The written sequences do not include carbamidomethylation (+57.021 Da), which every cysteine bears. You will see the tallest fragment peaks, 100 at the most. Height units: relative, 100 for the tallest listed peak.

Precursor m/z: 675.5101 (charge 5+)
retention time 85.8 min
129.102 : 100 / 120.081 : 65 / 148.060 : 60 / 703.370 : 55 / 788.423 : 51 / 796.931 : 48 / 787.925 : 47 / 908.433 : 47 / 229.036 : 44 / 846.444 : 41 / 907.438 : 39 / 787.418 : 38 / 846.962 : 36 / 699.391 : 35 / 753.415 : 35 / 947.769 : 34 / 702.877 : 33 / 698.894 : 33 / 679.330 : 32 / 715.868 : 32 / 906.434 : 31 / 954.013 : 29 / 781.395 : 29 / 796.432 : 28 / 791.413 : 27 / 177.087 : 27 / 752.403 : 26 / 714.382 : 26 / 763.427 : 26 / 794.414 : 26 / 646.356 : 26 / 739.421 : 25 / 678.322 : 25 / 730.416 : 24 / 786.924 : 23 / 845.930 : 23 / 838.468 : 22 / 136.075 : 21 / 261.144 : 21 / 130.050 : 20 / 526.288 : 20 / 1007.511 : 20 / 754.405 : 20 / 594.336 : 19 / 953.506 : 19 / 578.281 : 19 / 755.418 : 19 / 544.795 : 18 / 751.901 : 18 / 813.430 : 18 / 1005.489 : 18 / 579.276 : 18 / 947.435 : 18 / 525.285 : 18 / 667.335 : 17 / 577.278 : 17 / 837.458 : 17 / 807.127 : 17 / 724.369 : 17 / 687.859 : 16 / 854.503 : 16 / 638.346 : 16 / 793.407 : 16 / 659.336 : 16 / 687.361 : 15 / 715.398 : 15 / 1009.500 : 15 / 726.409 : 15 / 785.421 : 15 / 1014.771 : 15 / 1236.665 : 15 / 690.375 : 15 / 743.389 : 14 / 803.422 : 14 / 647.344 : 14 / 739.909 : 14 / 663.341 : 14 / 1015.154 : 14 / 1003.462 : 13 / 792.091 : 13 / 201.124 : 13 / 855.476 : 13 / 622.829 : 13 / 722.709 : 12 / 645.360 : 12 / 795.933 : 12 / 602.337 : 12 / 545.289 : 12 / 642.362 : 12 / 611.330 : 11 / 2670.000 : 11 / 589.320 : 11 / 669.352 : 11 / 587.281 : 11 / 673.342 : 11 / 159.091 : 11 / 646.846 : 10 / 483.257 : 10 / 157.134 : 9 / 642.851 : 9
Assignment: KRAFVHWYVGEGMEEGEFSEAREDMAALE (90%)
Modified residues: none
Monoisotopic mass: 3372.5180 Da
Intensity explained: 18%
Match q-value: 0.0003
Residues the ladder does not order: K1-Y8, E14-E17, F18-D24, M25-A26
Fragment assignments: 148.06 [y1], 261.14 [y2], 544.80 [b8²⁺], 594.34 [b9²⁺], 622.83 [b10²⁺], 687.36 [b11²⁺], 715.87 [b12²⁺], 781.40 [b13²⁺], 1003.46 [b17²⁺], 947.44 [b24³⁺], 1014.77 [b26³⁺], 130.05 [y1-H2O], 120.08 [F immonium], 136.08 [Y immonium], 159.09 [W immonium], 687.86 [b11²⁺ isotope], 947.77 [b24³⁺ isotope]

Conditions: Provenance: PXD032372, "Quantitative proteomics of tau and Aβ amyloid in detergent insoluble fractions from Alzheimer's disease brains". The sample analysed here came from Homo sapiens. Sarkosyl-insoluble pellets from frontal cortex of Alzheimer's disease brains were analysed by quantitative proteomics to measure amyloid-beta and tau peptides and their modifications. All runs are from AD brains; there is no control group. The sample: material: frontal cortex; clinical group: Alzheimer's disease. Protease: Lys-N. Instrument: Orbitrap Eclipse (fragmentation by HCD).